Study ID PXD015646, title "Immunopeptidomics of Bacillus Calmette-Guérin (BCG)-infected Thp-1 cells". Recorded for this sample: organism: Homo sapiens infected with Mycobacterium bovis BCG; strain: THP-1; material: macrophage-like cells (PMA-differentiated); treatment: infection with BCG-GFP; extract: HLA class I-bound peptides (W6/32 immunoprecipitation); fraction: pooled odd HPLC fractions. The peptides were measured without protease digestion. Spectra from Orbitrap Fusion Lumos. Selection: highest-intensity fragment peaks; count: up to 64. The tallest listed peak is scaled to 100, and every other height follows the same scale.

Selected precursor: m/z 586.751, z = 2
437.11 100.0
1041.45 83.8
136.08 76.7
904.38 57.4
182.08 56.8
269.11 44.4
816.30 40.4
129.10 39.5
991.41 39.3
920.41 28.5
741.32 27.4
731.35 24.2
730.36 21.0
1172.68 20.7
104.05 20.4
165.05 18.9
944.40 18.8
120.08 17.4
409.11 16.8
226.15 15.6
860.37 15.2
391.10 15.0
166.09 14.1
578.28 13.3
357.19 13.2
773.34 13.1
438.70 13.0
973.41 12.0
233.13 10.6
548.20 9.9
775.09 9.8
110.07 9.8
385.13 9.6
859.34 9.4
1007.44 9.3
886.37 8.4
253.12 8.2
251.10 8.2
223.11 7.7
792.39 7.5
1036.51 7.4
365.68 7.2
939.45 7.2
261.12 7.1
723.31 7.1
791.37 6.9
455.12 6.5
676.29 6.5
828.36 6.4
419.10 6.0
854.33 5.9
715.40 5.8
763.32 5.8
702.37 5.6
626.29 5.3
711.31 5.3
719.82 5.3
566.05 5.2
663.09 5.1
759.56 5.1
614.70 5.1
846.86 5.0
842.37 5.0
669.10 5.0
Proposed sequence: MPKPGDDYSY
Conf.: 99%
Could also be: none found
Matched intensity: 46%
Bond coverage: 7 of 9
Protein: Proline-rich protein PRCC (PRCC, Q92733)
Protein positions: 335-344
Order taken from the database: P4-D6
Fragment annotation:
437.11 100.0 ?
1041.45 83.8 y9+
136.08 76.7 immonium Y
904.38 57.4 b8+
182.08 56.8 y1+
269.11 44.4 y2+
816.30 40.4 y7+
129.10 39.5 ?
991.41 39.3 ?
920.41 28.5 ?
741.32 27.4 b7+
731.35 24.2 ?
730.36 21.0 ?
1172.68 20.7 ?
104.05 20.4 immonium M
165.05 18.9 ?
944.40 18.8 y8+
120.08 17.4 ?
409.11 16.8 ?
226.15 15.6 internal PK
860.37 15.2 ?
391.10 15.0 ?
166.09 14.1 ?
578.28 13.3 ?
357.19 13.2 b3+
773.34 13.1 ?
438.70 13.0 ?
973.41 12.0 b9-H2O+
233.13 10.6 ?
548.20 9.9 internal PGDDY
775.09 9.8 ?
110.07 9.8 ?
385.13 9.6 internal PGDD
859.34 9.4 ?
1007.44 9.3 ?
886.37 8.4 b8-H2O+
253.12 8.2 ?
251.10 8.2 y2-H2O+
223.11 7.7 ?
792.39 7.5 ?
1036.51 7.4 ?
365.68 7.2 ?
939.45 7.2 ?
261.12 7.1 ?
723.31 7.1 b7-H2O+
791.37 6.9 ?
455.12 6.5 ?
676.29 6.5 ?
828.36 6.4 ?
419.10 6.0 ?
854.33 5.9 ?
715.40 5.8 ?
763.32 5.8 ?
702.37 5.6 ?
626.29 5.3 b6+
711.31 5.3 ?
719.82 5.3 ?
566.05 5.2 ?
663.09 5.1 ?
759.56 5.1 ?
614.70 5.1 ?
846.86 5.0 ?
842.37 5.0 ?
669.10 5.0 ?